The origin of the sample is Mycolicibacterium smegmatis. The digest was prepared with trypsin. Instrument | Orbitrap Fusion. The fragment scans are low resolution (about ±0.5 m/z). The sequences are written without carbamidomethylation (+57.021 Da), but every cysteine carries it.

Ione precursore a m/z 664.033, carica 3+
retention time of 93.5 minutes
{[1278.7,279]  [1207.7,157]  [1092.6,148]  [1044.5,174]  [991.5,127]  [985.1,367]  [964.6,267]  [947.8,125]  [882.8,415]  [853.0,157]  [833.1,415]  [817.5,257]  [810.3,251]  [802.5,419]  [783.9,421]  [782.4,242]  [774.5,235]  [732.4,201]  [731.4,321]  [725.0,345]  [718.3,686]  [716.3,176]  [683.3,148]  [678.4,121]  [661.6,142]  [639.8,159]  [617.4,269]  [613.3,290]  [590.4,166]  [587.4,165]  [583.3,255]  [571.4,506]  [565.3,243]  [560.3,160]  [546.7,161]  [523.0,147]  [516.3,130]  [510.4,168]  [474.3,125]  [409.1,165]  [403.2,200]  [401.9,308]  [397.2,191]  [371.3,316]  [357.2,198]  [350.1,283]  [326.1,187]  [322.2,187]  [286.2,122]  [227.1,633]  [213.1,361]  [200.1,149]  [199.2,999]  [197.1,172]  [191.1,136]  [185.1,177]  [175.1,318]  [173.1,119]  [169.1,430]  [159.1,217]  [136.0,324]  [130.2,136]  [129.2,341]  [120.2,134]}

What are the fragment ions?
imm F = 120.2 | y1 = 175.1 | a2 = 199.2 | b2 = 227.1 | y2-H2O = 286.2 | b3 = 326.1 | y4 = 516.3 | a6 = 571.4 | y5 = 587.4 | y11^2+ = 639.8 | y13^2+ = 725.0 | y14^2+ = 782.4 | y7 = 817.5 | y15^2+ = 833.1 | y16^2+ = 882.8 | y8 = 964.6 | y9 = 1092.6 | y10 = 1207.7 | y11 = 1278.7

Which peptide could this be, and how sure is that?
LIVTDGIADKFTEALVER (99%)

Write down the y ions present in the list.
y1, y4, y5, y7, y8, y9, y10, y11, y13, y14, y15 and y16.

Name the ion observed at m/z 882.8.
Identity of m/z 882.8: y16^2+ - the last 16 residues (VTDGIADKFTEALVER), charge 2+.

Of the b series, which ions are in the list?
b2 and b3.

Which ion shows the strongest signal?
Ion a2 is the peak at m/z 199.2: the first 2 residues (LI), charge 1+, minus CO.